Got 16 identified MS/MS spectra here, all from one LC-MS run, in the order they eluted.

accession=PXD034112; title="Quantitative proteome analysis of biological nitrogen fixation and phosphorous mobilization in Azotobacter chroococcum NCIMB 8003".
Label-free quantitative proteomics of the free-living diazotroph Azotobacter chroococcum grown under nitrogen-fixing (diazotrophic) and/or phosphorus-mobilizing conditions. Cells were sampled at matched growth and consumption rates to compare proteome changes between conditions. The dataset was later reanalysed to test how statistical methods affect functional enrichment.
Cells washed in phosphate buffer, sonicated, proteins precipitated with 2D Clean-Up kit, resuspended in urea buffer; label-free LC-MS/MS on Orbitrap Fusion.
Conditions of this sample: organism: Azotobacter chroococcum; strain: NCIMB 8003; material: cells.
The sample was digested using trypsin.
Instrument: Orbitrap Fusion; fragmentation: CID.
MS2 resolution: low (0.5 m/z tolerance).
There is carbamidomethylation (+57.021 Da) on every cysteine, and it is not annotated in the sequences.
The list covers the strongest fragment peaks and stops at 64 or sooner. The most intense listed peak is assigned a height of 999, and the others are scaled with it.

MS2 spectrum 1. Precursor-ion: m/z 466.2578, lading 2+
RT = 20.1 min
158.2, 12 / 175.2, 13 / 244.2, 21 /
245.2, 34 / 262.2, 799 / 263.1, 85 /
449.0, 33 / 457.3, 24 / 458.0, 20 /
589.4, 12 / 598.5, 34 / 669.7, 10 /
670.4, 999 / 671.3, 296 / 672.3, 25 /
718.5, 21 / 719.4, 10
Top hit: GREVLDSR
P(correct): 99%
Other contenders: n/a
PTMs: none
Bond coverage: 4 of 7
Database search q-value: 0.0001
Neutral mass: 930.501 Da
Ions assigned: 175.2 (y1+), 262.2 (y2+), 589.4 (y5+), 718.5 (y6+), 670.4 (b6+), 158.2 (y1-NH3+), 244.2 (y2-H2O+), 245.2 (y2-NH3+), 457.3 (p-H2O++), 671.3 (b6+ 13C), 719.4 (y6+ 13C)

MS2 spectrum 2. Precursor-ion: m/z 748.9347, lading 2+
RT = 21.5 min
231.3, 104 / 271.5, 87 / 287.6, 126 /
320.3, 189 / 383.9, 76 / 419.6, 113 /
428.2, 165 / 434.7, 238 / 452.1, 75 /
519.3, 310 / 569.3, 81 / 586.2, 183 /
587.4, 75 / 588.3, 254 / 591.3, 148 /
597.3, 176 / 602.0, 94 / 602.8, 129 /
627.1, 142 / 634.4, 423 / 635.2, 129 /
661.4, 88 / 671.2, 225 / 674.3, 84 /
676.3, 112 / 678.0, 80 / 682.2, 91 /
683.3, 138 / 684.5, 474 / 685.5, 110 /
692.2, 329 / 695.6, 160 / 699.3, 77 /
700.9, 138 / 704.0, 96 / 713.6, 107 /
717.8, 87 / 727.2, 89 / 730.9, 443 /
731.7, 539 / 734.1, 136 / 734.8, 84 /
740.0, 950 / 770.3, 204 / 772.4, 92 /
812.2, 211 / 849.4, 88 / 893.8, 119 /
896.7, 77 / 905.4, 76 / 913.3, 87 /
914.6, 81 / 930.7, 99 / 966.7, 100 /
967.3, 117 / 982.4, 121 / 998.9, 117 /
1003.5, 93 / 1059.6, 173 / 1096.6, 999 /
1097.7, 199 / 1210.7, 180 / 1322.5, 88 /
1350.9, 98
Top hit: TGKNPQTGEPVKIK
P(correct): 90%
Other contenders: n/a
PTMs: none
Bond coverage: 6 of 13
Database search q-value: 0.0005
Neutral mass: 1495.855 Da
Ions assigned: 713.6 (y6+), 770.3 (y7+), 1096.6 (y10+), 1210.7 (y11+), 913.3 (b9+), 1350.9 (b13+), 699.3 (a7+), 740.0 (p-H2O++), 1097.7 (y10+ 13C)

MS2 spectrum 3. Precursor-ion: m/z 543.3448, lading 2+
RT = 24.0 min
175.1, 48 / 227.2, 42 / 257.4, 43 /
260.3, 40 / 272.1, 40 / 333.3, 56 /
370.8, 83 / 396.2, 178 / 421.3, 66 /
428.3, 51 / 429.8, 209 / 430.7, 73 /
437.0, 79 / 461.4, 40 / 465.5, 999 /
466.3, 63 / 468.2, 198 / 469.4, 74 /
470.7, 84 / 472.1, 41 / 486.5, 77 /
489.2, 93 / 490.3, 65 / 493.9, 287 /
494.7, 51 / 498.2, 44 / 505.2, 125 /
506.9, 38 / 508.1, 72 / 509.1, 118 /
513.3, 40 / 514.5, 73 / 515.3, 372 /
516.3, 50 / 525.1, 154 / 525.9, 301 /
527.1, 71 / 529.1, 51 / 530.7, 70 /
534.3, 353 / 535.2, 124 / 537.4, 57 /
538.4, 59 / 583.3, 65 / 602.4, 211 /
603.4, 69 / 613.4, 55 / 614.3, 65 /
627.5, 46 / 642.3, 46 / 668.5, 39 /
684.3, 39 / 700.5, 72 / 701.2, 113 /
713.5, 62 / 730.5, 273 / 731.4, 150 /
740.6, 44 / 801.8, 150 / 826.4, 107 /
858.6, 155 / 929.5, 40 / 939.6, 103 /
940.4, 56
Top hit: VGGAAQTKIIK
P(correct): 98%
Other contenders: n/a
PTMs: none
Bond coverage: 6 of 10
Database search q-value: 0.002
Neutral mass: 1084.675 Da
Ions assigned: 260.3 (y2+), 602.4 (y5+), 730.5 (y6+), 465.5 (y9++), 493.9 (y10++), 826.4 (b9+), 939.6 (b10+), 534.3 (p-H2O++), 603.4 (y5+ 13C), 731.4 (y6+ 13C), 940.4 (b10+ 13C)

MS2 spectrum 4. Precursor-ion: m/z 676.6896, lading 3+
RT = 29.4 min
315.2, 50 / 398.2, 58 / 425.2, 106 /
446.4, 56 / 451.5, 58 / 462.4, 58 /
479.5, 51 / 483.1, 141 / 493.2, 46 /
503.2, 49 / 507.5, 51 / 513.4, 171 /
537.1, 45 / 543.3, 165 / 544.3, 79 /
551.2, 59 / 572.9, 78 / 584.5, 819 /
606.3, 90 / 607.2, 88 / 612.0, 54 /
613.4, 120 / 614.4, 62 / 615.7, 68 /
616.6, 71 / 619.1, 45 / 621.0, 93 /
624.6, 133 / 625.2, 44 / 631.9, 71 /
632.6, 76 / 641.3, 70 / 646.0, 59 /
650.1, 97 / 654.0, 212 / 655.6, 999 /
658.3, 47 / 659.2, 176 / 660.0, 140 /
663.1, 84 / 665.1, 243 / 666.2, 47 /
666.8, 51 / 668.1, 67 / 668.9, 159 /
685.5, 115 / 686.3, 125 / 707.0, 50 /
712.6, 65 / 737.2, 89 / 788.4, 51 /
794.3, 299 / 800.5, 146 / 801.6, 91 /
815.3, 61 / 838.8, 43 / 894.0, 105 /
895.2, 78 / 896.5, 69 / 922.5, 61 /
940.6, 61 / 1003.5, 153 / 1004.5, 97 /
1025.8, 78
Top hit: NRELM(+15.99)GATNPKDAAPGTIR
P(correct): 99%
Other contenders: n/a
PTMs: oxidation on M5
Bond coverage: 6 of 18
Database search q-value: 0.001
Neutral mass: 2027.047 Da
Ions assigned: 446.4 (y4+), 543.3 (y5+), 685.5 (y7+), 800.5 (y8+), 1025.8 (y10+), 621.0 (y12++), 788.4 (b7+), 1003.5 (b9+), 513.4 (b4+ or y10++), 606.3 (b11-NH3++ or b11-H2O++), 544.3 (y5+ 13C), 801.6 (y8+ 13C), 1004.5 (b9+ 13C)

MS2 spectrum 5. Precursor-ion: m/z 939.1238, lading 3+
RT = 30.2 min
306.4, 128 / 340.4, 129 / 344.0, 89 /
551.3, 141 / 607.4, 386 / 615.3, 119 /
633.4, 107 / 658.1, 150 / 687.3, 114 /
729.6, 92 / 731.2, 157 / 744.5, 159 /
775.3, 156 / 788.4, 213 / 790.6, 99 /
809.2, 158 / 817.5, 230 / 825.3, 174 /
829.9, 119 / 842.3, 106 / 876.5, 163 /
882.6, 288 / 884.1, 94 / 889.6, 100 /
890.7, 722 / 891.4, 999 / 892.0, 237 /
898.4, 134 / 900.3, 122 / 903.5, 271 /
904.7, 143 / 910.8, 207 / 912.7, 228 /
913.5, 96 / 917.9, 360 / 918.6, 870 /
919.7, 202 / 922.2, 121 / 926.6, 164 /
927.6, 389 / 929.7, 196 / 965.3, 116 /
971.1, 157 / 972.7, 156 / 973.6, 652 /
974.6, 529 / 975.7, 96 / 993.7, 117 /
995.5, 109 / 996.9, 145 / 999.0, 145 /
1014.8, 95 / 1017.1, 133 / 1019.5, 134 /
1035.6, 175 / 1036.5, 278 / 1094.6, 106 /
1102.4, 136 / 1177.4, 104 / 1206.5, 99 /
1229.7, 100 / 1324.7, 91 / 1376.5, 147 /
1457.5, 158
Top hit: SM(+15.99)DNEENKAPPVEEQKGQTIEAQAR
P(correct): 90%
Other contenders: n/a
PTMs: oxidation on M2
Bond coverage: 9 of 24
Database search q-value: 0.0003
Neutral mass: 2814.350 Da
Ions assigned: 687.3 (y6+), 788.4 (y7+), 973.6 (y9+), 551.3 (y10++), 744.5 (y13++), 842.3 (y15++), 891.4 (y16++), 926.6 (y17++), 1035.6 (b9+), 1457.5 (b13+), 729.6 (b13++), 922.2 (b16++), 1014.8 (b18++), 1229.7 (y11+ or b11+)

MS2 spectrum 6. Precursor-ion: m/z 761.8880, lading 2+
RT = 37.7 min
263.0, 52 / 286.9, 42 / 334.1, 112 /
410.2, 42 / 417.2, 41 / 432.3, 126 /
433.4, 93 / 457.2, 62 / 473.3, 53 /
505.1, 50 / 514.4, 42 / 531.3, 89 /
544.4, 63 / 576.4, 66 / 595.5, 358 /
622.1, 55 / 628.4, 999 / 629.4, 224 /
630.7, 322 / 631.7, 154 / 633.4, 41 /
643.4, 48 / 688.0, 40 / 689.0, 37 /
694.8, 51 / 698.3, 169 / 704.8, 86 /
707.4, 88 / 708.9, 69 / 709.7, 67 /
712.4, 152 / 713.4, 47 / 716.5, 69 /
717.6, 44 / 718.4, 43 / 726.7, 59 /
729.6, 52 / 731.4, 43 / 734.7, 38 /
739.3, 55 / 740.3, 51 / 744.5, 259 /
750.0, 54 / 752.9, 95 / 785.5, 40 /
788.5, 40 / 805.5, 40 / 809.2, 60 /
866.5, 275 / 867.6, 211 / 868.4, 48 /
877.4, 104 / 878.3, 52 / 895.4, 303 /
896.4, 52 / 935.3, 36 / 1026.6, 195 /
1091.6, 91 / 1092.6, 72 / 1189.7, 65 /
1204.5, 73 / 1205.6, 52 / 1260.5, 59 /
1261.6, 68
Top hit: VYAYCTHPVLSGR
P(correct): 99%
Other contenders: n/a
PTMs: only the fixed ones
Bond coverage: 9 of 12
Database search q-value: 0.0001
Neutral mass: 1521.761 Da
Ions assigned: 432.3 (y4+), 531.3 (y5+), 628.4 (y6+), 866.5 (y8+), 1026.6 (y9+), 1189.7 (y10+), 595.5 (y10++), 630.7 (y11++), 712.4 (y12++), 263.0 (b2+), 334.1 (b3+), 895.4 (b7+), 1091.6 (b9+), 1204.5 (b10+), 514.4 (y5-NH3+), 877.4 (b7-H2O+), 752.9 (p-H2O++), 629.4 (y6+ 13C), 878.3 (b7-H2O+ 13C), 896.4 (b7+ 13C), 1092.6 (b9+ 13C), 1205.6 (b10+ 13C)

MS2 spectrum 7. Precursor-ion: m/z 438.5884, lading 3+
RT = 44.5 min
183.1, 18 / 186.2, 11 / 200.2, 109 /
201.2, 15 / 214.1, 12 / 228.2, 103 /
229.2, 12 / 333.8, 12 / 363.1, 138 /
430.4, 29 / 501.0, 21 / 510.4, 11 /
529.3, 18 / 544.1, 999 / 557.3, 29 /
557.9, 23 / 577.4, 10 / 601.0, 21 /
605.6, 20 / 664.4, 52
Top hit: NLPIPLHPGAER
P(correct): 90%
Other contenders: n/a
PTMs: none
Bond coverage: 1 of 11
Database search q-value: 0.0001
Neutral mass: 1312.743 Da
Ions assigned: 544.1 (y10++), 363.1 (y10+++), 228.2 (b2+), 200.2 (a2+)

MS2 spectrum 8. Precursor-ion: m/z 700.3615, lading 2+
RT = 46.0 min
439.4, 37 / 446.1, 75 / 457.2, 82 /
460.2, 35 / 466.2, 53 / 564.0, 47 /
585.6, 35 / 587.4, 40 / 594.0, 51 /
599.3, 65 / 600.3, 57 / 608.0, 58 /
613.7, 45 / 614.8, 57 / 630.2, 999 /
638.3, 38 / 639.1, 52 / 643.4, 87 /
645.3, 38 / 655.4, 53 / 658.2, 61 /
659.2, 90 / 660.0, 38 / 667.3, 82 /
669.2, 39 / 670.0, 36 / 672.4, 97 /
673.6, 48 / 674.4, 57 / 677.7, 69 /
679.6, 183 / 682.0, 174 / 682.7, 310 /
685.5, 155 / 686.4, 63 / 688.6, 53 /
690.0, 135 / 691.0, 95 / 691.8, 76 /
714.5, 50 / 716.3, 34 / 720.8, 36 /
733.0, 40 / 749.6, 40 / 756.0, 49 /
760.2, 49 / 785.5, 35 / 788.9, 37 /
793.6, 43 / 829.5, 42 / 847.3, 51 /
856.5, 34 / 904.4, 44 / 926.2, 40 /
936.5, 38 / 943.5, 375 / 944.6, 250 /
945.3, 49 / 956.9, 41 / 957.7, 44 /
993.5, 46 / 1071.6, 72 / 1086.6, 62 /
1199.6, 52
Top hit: SIGAQPQEEWVR
P(correct): 90%
Other contenders: n/a
PTMs: none
Bond coverage: 4 of 11
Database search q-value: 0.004
Neutral mass: 1398.708 Da
Ions assigned: 460.2 (y3+), 943.5 (y7+), 1071.6 (y8+), 1199.6 (y10+), 457.2 (b5+), 829.5 (y6-NH3+), 439.4 (b5-H2O+), 944.6 (y7+ 13C)

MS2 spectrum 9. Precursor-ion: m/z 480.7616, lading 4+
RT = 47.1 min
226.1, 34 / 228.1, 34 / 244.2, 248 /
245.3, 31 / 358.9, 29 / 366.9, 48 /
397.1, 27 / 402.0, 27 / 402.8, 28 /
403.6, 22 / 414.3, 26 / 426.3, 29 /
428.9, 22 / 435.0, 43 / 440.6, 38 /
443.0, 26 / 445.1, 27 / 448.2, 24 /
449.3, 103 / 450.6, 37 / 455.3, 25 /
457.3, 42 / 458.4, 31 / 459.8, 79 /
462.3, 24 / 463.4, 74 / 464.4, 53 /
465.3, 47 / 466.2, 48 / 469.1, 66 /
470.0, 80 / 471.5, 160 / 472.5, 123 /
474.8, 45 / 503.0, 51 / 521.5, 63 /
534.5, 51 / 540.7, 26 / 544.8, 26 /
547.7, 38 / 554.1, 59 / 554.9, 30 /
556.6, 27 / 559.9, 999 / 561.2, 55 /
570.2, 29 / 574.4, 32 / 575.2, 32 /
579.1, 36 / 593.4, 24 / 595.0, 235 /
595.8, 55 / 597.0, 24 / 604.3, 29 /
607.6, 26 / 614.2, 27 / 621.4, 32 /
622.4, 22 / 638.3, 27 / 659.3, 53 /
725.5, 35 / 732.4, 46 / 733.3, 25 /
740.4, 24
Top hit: LNNDFQFIEVGRKDPK
P(correct): 99%
Other contenders: n/a
PTMs: none
Bond coverage: 5 of 15
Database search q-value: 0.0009
Neutral mass: 1919.017 Da
Ions assigned: 244.2 (y2+), 595.0 (y10++), 228.1 (b2+), 457.3 (b4+), 604.3 (b5+), 559.9 (b14+++)

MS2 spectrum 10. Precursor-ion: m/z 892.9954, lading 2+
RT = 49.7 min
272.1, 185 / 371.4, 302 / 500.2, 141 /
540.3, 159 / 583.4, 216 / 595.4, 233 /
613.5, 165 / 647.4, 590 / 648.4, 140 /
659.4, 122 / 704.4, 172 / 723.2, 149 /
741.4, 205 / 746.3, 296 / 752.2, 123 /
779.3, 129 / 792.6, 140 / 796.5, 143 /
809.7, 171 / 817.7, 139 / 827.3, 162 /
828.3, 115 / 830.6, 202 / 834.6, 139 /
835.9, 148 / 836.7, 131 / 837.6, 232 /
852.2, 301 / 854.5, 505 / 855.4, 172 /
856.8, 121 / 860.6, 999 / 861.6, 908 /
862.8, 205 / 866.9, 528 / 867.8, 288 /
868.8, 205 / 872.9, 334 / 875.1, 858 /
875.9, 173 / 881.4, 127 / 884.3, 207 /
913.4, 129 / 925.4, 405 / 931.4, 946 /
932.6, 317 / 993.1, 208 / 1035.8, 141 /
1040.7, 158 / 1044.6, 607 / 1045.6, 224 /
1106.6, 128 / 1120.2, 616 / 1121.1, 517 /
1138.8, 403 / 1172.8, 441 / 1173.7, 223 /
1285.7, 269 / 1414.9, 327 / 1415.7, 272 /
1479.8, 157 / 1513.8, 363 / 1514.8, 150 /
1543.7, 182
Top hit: LKEELQLANVM(+15.99)EVPR
P(correct): 99%
Other contenders: n/a
PTMs: oxidation on M11
Bond coverage: 9 of 14
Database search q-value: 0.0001
Neutral mass: 1783.976 Da
Ions assigned: 272.1 (y2+), 647.4 (y5+), 746.3 (y6+), 860.6 (y7+), 931.4 (y8+), 1044.6 (y9+), 1172.8 (y10+), 1414.9 (y12+), 1543.7 (y13+), 613.5 (b5+), 741.4 (b6+), 854.5 (b7+), 925.4 (b8+), 1138.8 (b10+), 1513.8 (b13+), 595.4 (b5-H2O+), 837.6 (b7-NH3+), 371.4 (y3+ or b3+), 500.2 (y4+ or b4+), 1285.7 (y11+ or b11+), 884.3 (p-H2O++), 648.4 (y5+ 13C), 855.4 (b7+ 13C), 932.6 (y8+ 13C), 1045.6 (y9+ 13C), 1173.7 (y10+ 13C), 1514.8 (b13+ 13C)

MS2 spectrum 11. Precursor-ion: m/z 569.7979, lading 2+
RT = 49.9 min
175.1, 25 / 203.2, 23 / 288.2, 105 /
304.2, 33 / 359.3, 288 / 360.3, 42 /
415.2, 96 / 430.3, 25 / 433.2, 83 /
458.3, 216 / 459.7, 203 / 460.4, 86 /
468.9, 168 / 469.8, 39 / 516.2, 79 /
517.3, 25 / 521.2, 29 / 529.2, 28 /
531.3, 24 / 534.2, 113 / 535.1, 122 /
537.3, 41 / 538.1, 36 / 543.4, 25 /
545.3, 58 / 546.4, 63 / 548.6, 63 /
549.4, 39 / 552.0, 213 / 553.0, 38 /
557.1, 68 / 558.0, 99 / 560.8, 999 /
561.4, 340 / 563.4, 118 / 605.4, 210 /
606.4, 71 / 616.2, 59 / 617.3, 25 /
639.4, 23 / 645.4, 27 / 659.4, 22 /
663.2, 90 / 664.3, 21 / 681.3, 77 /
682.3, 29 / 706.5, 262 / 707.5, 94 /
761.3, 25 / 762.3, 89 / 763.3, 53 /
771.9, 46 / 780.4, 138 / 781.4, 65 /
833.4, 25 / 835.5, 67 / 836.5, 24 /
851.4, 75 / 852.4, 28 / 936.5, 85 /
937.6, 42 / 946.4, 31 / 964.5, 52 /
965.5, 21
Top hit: SDTETFVALR
P(correct): 99%
Other contenders: n/a
PTMs: none
Bond coverage: 8 of 9
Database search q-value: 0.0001
Neutral mass: 1137.581 Da
Ions assigned: 288.2 (y2+), 359.3 (y3+), 458.3 (y4+), 605.4 (y5+), 706.5 (y6+), 835.5 (y7+), 936.5 (y8+), 468.9 (y8++), 203.2 (b2+), 304.2 (b3+), 433.2 (b4+), 534.2 (b5+), 681.3 (b6+), 780.4 (b7+), 851.4 (b8+), 964.5 (b9+), 415.2 (b4-H2O+), 516.2 (b5-H2O+), 663.2 (b6-H2O+), 762.3 (b7-H2O+), 833.4 (b8-H2O+), 946.4 (b9-H2O+), 560.8 (p-H2O++), 360.3 (y3+ 13C), 517.3 (b5-H2O+ 13C), 606.4 (y5+ 13C), 664.3 (b6-H2O+ 13C), 682.3 (b6+ 13C), 707.5 (y6+ 13C), 763.3 (b7-H2O+ 13C), 781.4 (b7+ 13C), 836.5 (y7+ 13C), 852.4 (b8+ 13C), 937.6 (y8+ 13C), 965.5 (b9+ 13C)

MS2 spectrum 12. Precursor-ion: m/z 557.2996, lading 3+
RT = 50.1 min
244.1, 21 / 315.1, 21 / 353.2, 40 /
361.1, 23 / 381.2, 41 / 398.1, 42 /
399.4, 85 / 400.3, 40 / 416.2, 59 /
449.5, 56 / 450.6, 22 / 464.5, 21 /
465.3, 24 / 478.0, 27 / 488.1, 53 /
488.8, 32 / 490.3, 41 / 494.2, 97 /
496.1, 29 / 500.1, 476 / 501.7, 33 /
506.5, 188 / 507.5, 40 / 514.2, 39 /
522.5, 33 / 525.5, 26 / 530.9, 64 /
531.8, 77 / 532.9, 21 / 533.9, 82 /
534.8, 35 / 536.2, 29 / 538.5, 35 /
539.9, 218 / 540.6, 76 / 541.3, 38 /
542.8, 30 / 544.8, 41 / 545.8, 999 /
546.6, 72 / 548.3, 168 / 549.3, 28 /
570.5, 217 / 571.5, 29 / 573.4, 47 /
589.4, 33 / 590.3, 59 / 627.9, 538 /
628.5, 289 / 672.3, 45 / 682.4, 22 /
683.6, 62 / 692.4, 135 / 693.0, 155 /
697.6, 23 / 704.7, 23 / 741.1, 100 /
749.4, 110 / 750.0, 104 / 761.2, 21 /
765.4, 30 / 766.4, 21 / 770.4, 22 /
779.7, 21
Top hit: GDNEDQNVGIALLRR
P(correct): 99%
Other contenders: n/a
PTMs: none
Bond coverage: 5 of 14
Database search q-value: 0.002
Neutral mass: 1668.877 Da
Ions assigned: 506.5 (y9++), 570.5 (y10++), 627.9 (y11++), 692.4 (y12++), 749.4 (y13++), 500.1 (y13+++), 548.3 (b11-H2O++), 741.1 (y6+ or y13-NH3++)

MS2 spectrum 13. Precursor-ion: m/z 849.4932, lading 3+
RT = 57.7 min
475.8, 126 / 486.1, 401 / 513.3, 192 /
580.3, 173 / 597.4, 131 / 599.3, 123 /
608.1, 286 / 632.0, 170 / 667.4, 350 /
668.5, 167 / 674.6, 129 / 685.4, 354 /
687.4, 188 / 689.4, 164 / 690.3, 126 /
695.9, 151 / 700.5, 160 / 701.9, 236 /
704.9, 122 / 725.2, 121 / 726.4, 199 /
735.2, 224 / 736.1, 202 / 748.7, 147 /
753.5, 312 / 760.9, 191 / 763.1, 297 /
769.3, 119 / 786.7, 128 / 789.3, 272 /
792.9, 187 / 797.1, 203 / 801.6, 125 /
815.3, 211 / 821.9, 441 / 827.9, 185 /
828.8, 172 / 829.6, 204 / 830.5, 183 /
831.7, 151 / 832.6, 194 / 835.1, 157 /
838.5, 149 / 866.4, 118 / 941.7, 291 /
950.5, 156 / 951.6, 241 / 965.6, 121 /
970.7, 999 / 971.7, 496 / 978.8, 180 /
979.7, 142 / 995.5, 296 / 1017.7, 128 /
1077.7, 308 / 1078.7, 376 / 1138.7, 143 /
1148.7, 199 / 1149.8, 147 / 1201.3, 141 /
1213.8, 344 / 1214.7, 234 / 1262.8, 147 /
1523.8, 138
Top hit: AVEAPLRQIVANAGGEPSVVVDKVK
P(correct): 90%
Other contenders: n/a
PTMs: none
Bond coverage: 9 of 24
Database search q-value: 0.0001
Neutral mass: 2545.458 Da
Ions assigned: 687.4 (y6+), 786.7 (y7+), 970.7 (y9+), 486.1 (y9++), 1213.8 (y12+), 978.8 (b9+), 1077.7 (b10+), 1148.7 (b11+), 1262.8 (b12+), 632.0 (b12++), 667.4 (b13++), 695.9 (b14++), 789.3 (b16++), 1138.7 (y11-H2O+), 726.4 (y21+++ or y15-H2O++), 971.7 (y9+ 13C), 979.7 (b9+ 13C), 1149.8 (b11+ 13C), 1214.7 (y12+ 13C)

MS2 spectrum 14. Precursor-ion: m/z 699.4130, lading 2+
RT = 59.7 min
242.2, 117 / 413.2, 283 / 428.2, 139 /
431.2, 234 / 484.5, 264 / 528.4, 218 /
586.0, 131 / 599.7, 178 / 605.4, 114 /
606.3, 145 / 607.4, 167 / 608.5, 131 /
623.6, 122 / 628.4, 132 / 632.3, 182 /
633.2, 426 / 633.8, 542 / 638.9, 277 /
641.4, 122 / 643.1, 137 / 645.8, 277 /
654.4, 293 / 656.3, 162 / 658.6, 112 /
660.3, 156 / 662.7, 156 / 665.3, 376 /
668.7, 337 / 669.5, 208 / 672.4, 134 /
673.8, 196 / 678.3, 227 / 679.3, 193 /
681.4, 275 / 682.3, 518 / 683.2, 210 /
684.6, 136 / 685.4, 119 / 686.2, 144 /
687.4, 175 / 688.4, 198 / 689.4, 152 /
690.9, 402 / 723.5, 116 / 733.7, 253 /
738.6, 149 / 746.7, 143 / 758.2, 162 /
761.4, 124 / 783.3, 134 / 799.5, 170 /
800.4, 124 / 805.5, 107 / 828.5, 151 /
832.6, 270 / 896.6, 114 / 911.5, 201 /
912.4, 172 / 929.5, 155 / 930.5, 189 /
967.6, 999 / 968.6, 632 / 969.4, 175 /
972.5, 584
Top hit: SITEPAGALAVAGIK
P(correct): 90%
Other contenders: n/a
PTMs: none
Bond coverage: 5 of 14
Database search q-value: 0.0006
Neutral mass: 1396.811 Da
Ions assigned: 799.5 (y9+), 967.6 (y11+), 484.5 (y11++), 431.2 (b4+), 528.4 (b5+), 656.3 (b7+), 911.5 (b10+), 242.2 (y2-H2O+), 413.2 (b4-H2O+), 968.6 (y11+ 13C)

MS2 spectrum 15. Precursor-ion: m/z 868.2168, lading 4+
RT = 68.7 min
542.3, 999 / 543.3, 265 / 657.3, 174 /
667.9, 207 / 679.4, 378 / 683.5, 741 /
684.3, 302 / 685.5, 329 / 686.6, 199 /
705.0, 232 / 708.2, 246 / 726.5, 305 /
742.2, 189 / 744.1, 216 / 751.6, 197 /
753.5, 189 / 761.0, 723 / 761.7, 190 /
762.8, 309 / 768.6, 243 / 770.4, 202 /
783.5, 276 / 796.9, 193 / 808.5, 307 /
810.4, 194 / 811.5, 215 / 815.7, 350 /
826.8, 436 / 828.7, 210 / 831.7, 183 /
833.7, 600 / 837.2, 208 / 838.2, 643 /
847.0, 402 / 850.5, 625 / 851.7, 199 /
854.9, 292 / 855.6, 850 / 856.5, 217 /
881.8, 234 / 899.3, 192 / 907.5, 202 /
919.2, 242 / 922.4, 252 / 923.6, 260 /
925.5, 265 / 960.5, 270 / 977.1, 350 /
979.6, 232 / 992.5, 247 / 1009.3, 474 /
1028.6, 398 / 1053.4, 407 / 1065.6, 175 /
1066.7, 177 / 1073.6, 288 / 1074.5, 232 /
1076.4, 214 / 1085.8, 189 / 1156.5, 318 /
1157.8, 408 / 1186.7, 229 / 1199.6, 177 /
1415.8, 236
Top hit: RAVAGTQFEILNDAFKGPTLIAFSNEHPGAAAR
P(correct): 99%
Other contenders: n/a
PTMs: none
Bond coverage: 15 of 32
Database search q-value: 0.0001
Neutral mass: 3468.838 Da
Ions assigned: 542.3 (y6+), 679.4 (y7+), 808.5 (y8+), 922.4 (y9+), 1156.5 (y11+), 826.8 (y16++), 854.9 (y17++), 919.2 (y18++), 1085.8 (y21++), 1199.6 (y23++), 960.5 (b9+), 1073.6 (b10+), 1186.7 (b11+), 1415.8 (b13+), 744.1 (b14++), 881.8 (b16++), 1065.6 (b20++), 1157.8 (b22++), 850.5 (b24+++), 977.1 (b27+++), 992.5 (y19++ or y10-NH3+), 1009.3 (y10+ or b19++), 543.3 (y6+ 13C), 1074.5 (b10+ 13C)

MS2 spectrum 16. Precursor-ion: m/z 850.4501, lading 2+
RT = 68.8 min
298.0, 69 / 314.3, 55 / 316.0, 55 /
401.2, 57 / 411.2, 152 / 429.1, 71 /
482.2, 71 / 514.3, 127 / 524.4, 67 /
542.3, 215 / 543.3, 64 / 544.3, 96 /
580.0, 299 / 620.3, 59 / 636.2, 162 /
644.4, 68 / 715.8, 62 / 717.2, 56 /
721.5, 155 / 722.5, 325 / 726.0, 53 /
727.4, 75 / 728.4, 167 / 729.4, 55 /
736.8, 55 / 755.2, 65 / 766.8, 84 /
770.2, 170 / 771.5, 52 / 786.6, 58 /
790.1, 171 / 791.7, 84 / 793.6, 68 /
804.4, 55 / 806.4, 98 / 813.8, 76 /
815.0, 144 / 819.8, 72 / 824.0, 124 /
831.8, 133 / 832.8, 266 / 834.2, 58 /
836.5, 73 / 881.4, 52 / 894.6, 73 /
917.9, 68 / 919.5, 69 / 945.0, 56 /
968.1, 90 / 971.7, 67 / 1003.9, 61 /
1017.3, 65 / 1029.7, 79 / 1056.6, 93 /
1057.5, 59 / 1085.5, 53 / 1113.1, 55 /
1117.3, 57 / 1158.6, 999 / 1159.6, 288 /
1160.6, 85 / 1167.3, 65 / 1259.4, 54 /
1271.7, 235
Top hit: EADILPM(+15.99)ADALAAGGLR
P(correct): 90%
Other contenders: n/a
PTMs: oxidation on M7
Bond coverage: 5 of 16
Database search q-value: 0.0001
Neutral mass: 1698.886 Da
Ions assigned: 544.3 (y6+), 728.4 (y8+), 1158.6 (y12+), 580.0 (y12++), 1271.7 (y13+), 636.2 (y13++), 316.0 (b3+), 429.1 (b4+), 542.3 (b5+), 298.0 (b3-H2O+), 411.2 (b4-H2O+), 401.2 (a4+), 514.3 (a5+), 543.3 (b5+ 13C), 729.4 (y8+ 13C), 1159.6 (y12+ 13C)